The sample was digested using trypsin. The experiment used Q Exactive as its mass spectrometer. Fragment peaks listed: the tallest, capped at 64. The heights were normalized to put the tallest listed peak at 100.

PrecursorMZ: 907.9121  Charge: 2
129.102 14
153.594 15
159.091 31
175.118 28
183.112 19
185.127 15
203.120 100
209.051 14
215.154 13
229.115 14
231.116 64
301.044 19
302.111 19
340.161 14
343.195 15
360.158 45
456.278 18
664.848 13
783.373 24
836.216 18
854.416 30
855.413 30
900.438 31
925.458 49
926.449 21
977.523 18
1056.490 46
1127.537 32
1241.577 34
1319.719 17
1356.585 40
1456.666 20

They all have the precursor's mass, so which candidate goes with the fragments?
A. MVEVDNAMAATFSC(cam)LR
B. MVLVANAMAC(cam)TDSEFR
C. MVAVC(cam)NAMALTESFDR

The answer is A, MVEVDNAMAATFSC(cam)LR. In terms of matched b and y ions, the counts are 10 for A, 2 for B and 2 for C.

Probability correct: 99%
Interpreted peaks: 203.12 (a2), 231.12 (b2), 925.46 (y8), 1056.49 (y9), 360.16 (b3), 1356.59 (y12), 1241.58 (y11), 1127.54 (y10), 855.41 (y7 iso1), 854.42 (y7), 175.12 (y1), 783.37 (y6)